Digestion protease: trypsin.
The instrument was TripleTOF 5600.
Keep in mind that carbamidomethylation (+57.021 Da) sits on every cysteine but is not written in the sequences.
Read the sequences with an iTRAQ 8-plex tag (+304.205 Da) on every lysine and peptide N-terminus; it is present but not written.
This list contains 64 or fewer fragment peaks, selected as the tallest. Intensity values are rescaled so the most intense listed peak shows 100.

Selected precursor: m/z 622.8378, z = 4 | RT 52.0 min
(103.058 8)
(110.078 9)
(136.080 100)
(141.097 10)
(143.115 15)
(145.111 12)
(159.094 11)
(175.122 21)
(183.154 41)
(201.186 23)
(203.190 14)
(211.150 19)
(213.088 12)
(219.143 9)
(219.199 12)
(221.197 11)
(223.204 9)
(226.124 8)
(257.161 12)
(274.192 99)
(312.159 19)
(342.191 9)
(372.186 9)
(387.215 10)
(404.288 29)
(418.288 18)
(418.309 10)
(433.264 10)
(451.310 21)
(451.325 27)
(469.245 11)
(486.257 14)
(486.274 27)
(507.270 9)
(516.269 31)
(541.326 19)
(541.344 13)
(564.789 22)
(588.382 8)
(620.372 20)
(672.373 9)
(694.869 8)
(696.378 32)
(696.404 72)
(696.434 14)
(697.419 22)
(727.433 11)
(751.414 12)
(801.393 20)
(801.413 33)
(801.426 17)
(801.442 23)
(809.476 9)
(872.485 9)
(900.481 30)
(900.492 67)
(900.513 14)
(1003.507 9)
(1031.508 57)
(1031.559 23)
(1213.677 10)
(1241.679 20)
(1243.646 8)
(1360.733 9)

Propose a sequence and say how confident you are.
  VHMEVMPLFAGYLPLPDVR, 99%

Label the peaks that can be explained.
y1 = 175.122, y2-NH3 = 257.161, y2 = 274.192, internal PDV = 312.159, y3-NH3 = 372.186, b1 = 404.288, y4-NH3 = 469.245, y4 = 486.274, b6-H2O^2 = 507.270, b6^2 = 516.269, b2 = 541.344, b7^2 = 564.789, b3 = 672.373, b9^2 = 694.869, y6 = 696.404, b4 = 801.426, y7 = 809.476, y16-NH3^2 = 900.481, b5 = 900.492, a8 = 1213.677, b8 = 1241.679

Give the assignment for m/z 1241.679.
It is b8 at m/z 1241.679: the first 8 residues (VHMEVMPL), charge 1+.

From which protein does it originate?
Trafficking protein particle complex 10 (TRAPPC10, A0ABI7YYS2), residues 1145 to 1163.

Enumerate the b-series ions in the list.
b1, b2, b3, b4, b5, b6, b7, b8 and b9.